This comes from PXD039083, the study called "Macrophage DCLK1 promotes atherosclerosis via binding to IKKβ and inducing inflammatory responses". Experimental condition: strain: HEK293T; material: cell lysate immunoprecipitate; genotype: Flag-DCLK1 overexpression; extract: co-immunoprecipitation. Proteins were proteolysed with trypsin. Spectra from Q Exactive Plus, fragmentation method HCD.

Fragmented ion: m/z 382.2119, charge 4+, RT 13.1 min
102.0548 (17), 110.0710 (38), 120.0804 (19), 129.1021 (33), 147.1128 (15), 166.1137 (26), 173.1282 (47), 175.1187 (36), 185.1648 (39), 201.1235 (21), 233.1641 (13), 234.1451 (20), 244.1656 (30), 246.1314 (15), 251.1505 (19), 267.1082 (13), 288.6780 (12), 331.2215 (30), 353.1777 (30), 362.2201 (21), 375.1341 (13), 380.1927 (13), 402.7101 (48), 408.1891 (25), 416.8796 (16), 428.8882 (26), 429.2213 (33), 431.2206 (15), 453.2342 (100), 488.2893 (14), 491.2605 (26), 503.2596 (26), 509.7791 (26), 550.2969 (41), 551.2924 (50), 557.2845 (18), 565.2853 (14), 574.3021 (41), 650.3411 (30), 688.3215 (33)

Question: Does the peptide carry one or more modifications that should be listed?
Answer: No, none to report.

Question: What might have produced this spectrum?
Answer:
1. KLHELTVMQDRR, very strong, 99%

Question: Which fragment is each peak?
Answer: 453.2342 -> y7²⁺, 402.7101 -> y6²⁺, 173.1282 -> internal TV-CO, 574.3021 -> y4, 110.0710 -> imm. H, 175.1187 -> y1, 688.3215 -> y5-NH3, 429.2213 -> y3-NH3, 353.1777 -> y5²⁺, 331.2215 -> y2, 166.1137 -> y2²⁺, 491.2605 -> b4-NH3, 509.7791 -> y8²⁺, 428.8882 -> y10³⁺, 201.1235 -> internal TV, 362.2201 -> b3-NH3, 251.1505 -> internal LH, 557.2845 -> y4-NH3, 102.0548 -> imm. E, 246.1314 -> b4-NH3²⁺, 565.2853 -> y9-H2O²⁺, 375.1341 -> internal MQD, 380.1927 -> internal LHE, 267.1082 -> internal HE

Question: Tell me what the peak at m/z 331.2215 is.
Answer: Ion y2 is the peak at m/z 331.2215: the last 2 residues (RR), charge 1+.

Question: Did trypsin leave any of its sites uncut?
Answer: 2 in total, after K1 and R11.

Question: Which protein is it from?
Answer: Kinesin-1 heavy chain (KIF5B, P33176), residues 764 to 775.